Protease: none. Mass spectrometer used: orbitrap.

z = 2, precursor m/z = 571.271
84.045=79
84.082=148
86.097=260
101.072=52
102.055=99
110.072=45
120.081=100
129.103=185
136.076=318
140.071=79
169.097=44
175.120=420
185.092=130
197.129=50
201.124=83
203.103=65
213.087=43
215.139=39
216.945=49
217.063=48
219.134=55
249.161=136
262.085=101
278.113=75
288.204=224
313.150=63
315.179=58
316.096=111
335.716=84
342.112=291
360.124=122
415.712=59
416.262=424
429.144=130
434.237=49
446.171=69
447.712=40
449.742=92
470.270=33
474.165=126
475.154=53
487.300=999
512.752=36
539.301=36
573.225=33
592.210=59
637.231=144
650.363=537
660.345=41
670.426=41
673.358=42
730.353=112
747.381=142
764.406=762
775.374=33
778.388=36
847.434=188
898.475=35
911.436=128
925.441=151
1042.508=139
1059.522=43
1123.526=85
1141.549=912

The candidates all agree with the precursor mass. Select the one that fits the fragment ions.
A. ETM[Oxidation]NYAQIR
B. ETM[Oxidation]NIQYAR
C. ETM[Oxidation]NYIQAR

The answer is ETM[Oxidation]NYAQIR, option A. In terms of matched b and y ions, the counts are 7 for A, 4 for B and 5 for C.

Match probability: 0.99
Fragment assignments: [(84.045, "E-H2O immonium"), (86.097, "L/I immonium"), (101.072, "Q immonium"), (102.055, "a1"), (136.076, "Y immonium"), (175.120, "y1"), (203.103, "a2"), (213.087, "b2-H2O"), (262.085, "int(M[Oxidation]N)"), (278.113, "int(NY)"), (288.204, "y2"), (360.124, "b3-H2O"), (416.262, "y3"), (447.712, "y7-NH3++"), (470.270, "y4-NH3"), (474.165, "b4-H2O"), (475.154, "b4-NH3"), (487.300, "y4"), (637.231, "b5-H2O"), (650.363, "y5"), (747.381, "y6-NH3"), (764.406, "y6"), (911.436, "y7")]